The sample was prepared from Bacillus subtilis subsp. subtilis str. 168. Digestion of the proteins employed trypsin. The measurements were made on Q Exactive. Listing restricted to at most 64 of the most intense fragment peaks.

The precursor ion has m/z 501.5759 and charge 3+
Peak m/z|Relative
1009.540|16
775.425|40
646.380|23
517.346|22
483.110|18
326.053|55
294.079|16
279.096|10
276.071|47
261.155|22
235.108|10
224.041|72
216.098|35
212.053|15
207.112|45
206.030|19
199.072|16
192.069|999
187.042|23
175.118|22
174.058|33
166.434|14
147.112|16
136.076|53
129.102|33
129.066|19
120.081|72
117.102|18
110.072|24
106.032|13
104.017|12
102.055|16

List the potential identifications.
TNYDSFEETIKR [high, 99%]

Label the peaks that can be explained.
102.055  immonium E
120.081  immonium F
136.076  immonium Y
175.118  y1
199.072  b2-NH3
216.098  b2
517.346  y4
646.380  y5
775.425  y6
1009.540  y8

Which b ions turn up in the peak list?
b2.

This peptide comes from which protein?
Uncharacterized membrane protein YhaH (yhaH, O07516), residues 39 to 50.

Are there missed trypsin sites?
1 in total, after K11.

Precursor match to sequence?
Computed m/z 501.5756, giving +0.7 ppm error.